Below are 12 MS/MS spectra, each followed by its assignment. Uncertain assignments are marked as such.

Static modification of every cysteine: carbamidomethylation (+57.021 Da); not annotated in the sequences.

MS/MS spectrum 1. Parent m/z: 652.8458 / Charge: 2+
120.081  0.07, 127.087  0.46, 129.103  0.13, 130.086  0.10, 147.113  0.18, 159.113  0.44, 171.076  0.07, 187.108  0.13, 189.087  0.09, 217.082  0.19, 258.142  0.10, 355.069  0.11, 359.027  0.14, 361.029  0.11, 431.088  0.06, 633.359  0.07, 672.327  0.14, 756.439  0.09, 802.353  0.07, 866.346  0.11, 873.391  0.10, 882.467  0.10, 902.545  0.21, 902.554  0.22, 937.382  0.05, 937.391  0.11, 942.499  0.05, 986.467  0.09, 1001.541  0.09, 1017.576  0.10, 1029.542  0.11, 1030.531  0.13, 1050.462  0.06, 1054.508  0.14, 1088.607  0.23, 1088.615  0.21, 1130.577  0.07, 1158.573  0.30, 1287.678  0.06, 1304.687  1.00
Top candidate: unassigned
Neutral mass: 1303.677 Da

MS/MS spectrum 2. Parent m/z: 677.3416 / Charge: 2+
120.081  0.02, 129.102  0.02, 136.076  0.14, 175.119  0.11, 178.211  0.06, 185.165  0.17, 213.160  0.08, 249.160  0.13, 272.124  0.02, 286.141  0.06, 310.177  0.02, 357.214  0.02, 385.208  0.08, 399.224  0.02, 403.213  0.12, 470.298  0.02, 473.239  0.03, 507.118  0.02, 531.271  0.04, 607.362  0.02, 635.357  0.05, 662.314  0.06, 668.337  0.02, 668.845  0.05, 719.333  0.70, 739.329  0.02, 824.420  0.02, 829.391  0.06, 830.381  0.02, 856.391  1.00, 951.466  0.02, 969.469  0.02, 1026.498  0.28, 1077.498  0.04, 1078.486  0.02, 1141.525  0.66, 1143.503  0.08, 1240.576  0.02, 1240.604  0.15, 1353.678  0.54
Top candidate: none found
Neutral mass: 1352.669 Da

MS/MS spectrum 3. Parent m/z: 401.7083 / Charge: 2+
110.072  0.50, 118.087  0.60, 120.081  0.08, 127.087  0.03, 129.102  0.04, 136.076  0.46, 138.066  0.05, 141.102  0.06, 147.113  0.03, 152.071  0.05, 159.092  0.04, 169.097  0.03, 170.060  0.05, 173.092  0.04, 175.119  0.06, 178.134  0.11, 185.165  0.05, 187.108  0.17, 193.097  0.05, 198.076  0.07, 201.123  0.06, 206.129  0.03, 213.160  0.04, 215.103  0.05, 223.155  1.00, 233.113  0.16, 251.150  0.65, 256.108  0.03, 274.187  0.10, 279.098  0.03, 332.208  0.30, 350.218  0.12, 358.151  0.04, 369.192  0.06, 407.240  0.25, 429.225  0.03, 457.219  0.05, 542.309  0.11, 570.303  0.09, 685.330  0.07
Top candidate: HIVGYDV
How sure: 0.65
Neutral mass: 801.402 Da
Peaks accounted for:
118.09	y1
233.11	y2
251.15	b2
350.22	b3
407.24	b4
570.30	b5
685.33	b6
215.10	y2-H2O
332.21	b3-H2O
223.16	a2
542.31	a5
185.17	int(IV-CO)
213.16	int(IV)
279.10	int(YD)
110.07	immonium H
136.08	immonium Y

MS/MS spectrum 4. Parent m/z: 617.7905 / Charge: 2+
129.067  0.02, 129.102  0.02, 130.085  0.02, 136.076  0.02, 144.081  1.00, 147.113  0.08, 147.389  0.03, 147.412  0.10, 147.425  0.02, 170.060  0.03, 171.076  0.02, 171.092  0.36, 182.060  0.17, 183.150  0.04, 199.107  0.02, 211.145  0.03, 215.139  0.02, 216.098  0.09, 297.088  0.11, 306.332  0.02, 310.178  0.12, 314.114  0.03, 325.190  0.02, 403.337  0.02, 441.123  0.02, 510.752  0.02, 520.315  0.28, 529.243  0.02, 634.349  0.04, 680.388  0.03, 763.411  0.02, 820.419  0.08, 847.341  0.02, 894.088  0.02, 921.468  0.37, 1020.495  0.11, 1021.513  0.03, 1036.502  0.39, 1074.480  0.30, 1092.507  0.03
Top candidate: unassigned
Neutral mass: 1233.566 Da

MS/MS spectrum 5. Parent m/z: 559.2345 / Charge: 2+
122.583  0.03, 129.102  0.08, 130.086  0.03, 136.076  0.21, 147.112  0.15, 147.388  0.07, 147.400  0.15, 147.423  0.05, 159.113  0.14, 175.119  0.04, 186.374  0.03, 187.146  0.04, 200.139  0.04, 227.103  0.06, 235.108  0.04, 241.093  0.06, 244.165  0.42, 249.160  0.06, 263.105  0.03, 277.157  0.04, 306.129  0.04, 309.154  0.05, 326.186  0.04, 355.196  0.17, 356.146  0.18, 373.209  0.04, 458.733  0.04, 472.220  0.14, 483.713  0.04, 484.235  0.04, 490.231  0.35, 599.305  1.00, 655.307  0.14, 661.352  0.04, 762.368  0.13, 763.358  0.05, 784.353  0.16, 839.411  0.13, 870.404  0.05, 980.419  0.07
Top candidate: unassigned
Neutral mass: 1116.454 Da

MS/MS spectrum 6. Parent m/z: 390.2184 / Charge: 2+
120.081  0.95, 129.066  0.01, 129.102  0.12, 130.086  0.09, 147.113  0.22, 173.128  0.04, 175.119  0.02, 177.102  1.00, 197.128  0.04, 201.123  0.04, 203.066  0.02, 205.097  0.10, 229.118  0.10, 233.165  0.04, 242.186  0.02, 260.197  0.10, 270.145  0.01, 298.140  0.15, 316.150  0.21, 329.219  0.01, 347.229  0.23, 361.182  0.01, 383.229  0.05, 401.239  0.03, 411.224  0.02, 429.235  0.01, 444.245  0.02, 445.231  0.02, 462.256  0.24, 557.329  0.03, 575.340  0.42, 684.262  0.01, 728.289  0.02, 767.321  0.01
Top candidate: GFLDSIK
How sure: 0.85
Share of listed intensity explained: 93%
Bond coverage: 5 of 6
Neutral mass: 778.422 Da
Peaks accounted for:
147.11	y1
260.20	y2
347.23	y3
462.26	y4
575.34	y5
205.10	b2
129.10	y1-H2O
130.09	y1-NH3
242.19	y2-H2O
329.22	y3-H2O
444.25	y4-H2O
445.23	y4-NH3
557.33	y5-H2O
177.10	a2
173.13	int(SI-CO)
201.12	int(SI)
203.07	int(DS)
229.12	int(LD)
298.14	int(LDS-H2O)
316.15	int(LDS)
429.24	int(LDSI)
120.08	immonium F

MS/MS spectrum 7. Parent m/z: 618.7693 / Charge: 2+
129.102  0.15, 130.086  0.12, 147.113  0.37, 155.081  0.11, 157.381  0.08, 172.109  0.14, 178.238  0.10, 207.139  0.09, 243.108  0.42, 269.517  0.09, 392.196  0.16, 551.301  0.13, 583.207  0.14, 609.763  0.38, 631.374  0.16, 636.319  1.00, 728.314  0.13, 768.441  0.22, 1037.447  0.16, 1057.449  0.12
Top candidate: no confident match
Neutral mass: 1235.524 Da

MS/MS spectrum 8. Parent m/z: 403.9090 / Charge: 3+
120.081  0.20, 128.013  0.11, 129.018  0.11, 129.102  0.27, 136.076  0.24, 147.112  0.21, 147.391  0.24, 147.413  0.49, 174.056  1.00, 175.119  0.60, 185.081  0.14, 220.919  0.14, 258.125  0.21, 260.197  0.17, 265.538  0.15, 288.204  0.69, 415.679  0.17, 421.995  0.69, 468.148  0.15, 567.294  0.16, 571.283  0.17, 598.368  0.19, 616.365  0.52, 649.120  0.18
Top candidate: unknown
Neutral mass: 1208.705 Da

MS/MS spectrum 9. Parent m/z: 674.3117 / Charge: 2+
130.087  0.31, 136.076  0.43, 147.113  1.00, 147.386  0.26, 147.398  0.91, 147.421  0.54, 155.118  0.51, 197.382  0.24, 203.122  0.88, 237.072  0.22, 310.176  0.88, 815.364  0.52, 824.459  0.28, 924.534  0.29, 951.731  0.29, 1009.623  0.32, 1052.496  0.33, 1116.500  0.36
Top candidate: not identified
Neutral mass: 1346.609 Da

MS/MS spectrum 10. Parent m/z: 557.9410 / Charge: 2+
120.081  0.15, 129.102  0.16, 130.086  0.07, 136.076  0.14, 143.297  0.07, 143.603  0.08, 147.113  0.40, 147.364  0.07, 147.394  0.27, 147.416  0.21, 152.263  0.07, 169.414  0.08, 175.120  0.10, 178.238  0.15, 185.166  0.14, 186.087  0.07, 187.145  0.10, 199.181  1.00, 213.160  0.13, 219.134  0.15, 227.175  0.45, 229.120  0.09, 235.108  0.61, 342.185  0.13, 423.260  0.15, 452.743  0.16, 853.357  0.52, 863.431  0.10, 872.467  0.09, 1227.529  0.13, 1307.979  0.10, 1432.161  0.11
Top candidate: not identified
Neutral mass: 1113.867 Da

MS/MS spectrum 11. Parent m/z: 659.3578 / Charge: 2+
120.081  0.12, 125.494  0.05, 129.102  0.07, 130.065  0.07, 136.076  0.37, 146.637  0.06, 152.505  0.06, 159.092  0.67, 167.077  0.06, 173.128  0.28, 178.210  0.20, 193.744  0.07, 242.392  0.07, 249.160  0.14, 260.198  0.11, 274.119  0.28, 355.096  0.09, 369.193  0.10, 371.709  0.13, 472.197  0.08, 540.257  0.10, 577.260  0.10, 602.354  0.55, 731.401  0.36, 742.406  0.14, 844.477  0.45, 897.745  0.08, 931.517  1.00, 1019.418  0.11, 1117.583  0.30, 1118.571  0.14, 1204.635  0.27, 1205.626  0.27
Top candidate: ISWSLEGEGVLK
How sure: 0.99
Share of listed intensity explained: 64%
Bond coverage: 7 of 11
Neutral mass: 1316.701 Da
Peaks accounted for:
260.20	y2
602.35	y6
731.40	y7
844.48	y8
931.52	y9
1117.58	y10
1204.64	y11
129.10	y1-H2O
369.19	b3-H2O
173.13	a2
274.12	int(SW)
159.09	immonium W

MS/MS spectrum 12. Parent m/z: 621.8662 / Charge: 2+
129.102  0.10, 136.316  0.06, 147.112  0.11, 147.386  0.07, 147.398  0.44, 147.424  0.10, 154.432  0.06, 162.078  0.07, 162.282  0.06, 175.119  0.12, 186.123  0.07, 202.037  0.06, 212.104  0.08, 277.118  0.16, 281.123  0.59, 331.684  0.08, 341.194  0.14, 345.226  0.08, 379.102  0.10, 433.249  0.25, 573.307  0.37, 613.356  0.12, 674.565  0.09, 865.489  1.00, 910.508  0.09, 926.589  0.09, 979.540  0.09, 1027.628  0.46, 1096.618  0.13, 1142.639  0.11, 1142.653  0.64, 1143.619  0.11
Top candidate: no confident match
Neutral mass: 1241.718 Da

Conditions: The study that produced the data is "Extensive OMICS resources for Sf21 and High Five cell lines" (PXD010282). Species listed for the study: Spodoptera frugiperda and Trichoplusia ni. Protease: trypsin. The software merged each recognised isotope cluster into one peak at charge 1.